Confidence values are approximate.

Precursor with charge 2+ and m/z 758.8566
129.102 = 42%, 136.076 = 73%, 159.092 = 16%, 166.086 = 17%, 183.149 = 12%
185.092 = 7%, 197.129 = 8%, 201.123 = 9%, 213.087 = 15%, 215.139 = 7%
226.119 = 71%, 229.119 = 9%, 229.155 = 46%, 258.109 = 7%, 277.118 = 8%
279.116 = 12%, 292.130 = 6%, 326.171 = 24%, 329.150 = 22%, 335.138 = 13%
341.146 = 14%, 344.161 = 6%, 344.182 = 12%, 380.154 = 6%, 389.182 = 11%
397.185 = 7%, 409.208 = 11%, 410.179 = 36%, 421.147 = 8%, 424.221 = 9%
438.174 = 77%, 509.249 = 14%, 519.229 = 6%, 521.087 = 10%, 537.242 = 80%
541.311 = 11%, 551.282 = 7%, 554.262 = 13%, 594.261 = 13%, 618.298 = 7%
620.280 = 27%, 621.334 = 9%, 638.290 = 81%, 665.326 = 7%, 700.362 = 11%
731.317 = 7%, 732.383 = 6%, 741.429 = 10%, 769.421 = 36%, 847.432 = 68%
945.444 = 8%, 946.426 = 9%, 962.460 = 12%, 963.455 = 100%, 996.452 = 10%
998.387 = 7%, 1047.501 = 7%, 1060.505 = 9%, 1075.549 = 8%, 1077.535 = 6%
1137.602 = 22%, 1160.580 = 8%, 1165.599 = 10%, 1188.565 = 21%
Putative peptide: DANHVTPLDPQYF
Confidence: high, 99%
Other contenders: none
Chemical formula: C69H97N17O22
Mass error: -0.5 ppm
Bonds covered: 7 of 12
From protein: Uncharacterized protein F37A4.1 (F37A4.1, P41879)
Protein positions: 461-473
Organism: Caenorhabditis elegans
Matched peaks: {"136.076": "imm(Y)", "166.086": "y1", "185.092": "internal DP-CO", "201.123": "internal VT", "213.087": "internal DP", "226.119": "internal PQ", "229.119": "internal LD", "292.130": "internal QY", "326.171": "internal PLD", "329.150": "y2", "341.146": "internal DPQ", "389.182": "internal PQY", "410.179": "a4", "421.147": "b4-NH3", "438.174": "b4", "509.249": "a5", "519.229": "b5-H2O", "537.242": "b5", "551.282": "internal PLDPQ", "554.262": "y4", "620.280": "b6-H2O", "638.290": "b6", "945.444": "b9-H2O", "946.426": "b9-NH3", "962.460": "y8-H2O", "963.455": "b9", "1060.505": "b10", "1188.565": "b11"}

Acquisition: This sample is of Caenorhabditis elegans origin. Proteins were proteolysed with chymotrypsin.